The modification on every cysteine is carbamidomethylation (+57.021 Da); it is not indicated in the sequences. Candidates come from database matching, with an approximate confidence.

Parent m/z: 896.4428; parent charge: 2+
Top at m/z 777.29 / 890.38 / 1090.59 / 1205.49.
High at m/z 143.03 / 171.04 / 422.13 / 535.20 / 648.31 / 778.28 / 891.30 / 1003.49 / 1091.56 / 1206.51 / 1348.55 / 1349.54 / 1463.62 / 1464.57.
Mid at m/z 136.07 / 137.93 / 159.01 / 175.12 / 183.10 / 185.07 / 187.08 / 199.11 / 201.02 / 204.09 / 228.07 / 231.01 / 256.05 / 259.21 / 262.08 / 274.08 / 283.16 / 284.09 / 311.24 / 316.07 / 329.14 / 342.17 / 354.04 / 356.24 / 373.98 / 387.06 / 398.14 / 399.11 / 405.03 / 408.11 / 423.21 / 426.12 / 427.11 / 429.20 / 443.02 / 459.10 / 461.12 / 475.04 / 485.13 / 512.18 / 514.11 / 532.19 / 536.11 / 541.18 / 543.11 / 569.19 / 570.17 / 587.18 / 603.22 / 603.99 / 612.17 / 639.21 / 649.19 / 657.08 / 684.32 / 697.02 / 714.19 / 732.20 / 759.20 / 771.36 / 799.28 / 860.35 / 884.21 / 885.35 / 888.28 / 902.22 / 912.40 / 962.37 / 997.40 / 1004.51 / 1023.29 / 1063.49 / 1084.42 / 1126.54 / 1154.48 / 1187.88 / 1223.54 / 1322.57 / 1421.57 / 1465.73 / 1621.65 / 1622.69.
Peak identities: {"175.12": "y1+", "262.08": "y2+", "422.13": "y3+", "535.20": "y4+", "648.31": "y5+", "777.29": "y6+", "890.38": "y7+", "1003.49": "y8+", "1090.59": "y9+", "1205.49": "y10+", "603.22": "y10++", "1348.55": "y11+", "1463.62": "y12+", "1621.65": "y14+", "171.04": "b2+", "228.07": "b3+", "329.14": "b4+", "587.18": "b6+", "902.22": "b9+", "405.03": "y3-NH3+", "311.24": "b4-H2O+", "426.12": "b5-H2O+", "427.11": "b5-NH3+", "569.19": "b6-H2O+", "684.32": "b7-H2O+", "771.36": "b8-H2O+", "997.40": "b10-H2O+", "1126.54": "b11-H2O+", "143.03": "a2+", "423.21": "y3+ 13C", "536.11": "y4+ 13C", "649.19": "y5+ 13C", "778.28": "y6+ 13C", "891.30": "y7+ 13C", "1004.51": "y8+ 13C", "1091.56": "y9+ 13C", "1206.51": "y10+ 13C", "1349.54": "y11+ 13C", "1464.57": "y12+ 13C", "1622.69": "y14+ 13C"}
Rank 1: GLGTDE[Methyl]DSLIEIICSR
ID confidence: 90%
Modifications: methylation on E6
Formula: C74H126N20O29S
Calculated monoisotopic mass: 1790.8720 Da
Precursor mass error: -0.5 ppm
Matched intensity: 70%
Bonds covered: 14 of 15
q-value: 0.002
Precursor neutral mass: 1790.871 Da
Order taken from the database: G1-L2

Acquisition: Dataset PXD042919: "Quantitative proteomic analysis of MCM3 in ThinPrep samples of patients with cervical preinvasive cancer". Species sampled: Homo sapiens. Recorded for this sample: material: cervical cytology cells (ThinPrep liquid-based sample); method: Orbitrap Fusion Lumos, DDA. Proteolytic enzyme: trypsin. Low-resolution MS/MS; allow 0.5 m/z on fragment masses.